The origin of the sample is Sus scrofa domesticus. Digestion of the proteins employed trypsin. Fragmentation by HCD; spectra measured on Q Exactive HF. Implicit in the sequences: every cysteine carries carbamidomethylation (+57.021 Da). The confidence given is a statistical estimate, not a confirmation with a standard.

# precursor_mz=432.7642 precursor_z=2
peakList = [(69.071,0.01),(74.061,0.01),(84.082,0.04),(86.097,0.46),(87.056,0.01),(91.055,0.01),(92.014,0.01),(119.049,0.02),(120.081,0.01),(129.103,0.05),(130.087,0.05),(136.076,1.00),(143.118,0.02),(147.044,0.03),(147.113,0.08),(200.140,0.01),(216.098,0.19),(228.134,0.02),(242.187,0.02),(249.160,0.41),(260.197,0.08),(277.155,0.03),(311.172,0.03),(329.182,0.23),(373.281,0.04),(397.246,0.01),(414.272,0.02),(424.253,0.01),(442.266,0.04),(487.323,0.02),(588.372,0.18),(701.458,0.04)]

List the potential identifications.
YITNLLK
Posterior probability: 0.95

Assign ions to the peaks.
y1 147.113
y2 260.197
y3 373.281
y4 487.323
y5 588.372
y6 701.458
b2 277.155
y1-H2O 129.103
y1-NH3 130.087
y2-H2O 242.187
a2 249.160
precursor-NH3(2+) 424.253
internal-NL-CO 200.140
internal-TN 216.098
internal-NL 228.134
internal-ITN-H2O 311.172
internal-ITN 329.182
internal-ITNL 442.266
imm. T 74.061
imm. K-NH3 84.082
imm. L/I 86.097
imm. N 87.056
imm. Y 136.076

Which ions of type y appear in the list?
y1, y2, y3, y4, y5 and y6.

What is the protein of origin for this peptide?
Nebulette (NEBL, A0A8D1UAW1), residues 401 to 407 (other genes whose proteins hold it: 1).